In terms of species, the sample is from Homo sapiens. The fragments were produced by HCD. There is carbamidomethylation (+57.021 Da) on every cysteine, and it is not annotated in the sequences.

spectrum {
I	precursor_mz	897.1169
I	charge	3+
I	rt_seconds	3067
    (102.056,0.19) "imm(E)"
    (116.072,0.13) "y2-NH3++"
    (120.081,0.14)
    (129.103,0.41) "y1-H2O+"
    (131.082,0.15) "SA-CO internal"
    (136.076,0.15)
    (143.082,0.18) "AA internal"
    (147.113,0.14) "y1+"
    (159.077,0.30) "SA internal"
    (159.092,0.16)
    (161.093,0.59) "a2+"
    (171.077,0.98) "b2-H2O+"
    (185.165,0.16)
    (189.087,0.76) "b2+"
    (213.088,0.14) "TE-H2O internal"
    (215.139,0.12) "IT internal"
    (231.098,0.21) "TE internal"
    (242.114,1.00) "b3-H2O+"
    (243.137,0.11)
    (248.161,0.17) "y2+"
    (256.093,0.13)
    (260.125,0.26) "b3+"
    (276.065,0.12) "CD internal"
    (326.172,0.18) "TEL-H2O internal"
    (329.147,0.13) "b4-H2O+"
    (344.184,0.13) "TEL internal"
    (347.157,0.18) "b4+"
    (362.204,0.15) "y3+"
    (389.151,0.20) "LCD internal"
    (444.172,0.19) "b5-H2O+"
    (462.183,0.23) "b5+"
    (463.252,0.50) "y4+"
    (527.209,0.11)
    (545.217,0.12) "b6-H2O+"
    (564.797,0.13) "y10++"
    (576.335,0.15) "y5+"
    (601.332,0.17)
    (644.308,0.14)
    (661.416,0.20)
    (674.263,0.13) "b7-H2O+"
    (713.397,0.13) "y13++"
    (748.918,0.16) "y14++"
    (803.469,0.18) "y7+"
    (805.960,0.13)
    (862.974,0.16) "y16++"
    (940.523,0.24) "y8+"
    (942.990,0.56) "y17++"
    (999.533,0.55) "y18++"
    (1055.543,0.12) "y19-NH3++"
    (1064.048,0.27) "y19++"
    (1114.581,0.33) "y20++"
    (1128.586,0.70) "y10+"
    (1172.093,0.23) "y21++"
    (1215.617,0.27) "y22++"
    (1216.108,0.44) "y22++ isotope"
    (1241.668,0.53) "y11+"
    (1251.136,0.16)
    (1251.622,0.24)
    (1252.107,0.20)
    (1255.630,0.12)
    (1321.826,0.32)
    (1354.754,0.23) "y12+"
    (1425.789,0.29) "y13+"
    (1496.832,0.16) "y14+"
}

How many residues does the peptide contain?
Residues: 25.

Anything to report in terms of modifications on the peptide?
No modifications to list.

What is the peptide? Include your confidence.
TSASDTELCDLAAILGMHNLITNTK (confidence 0.99)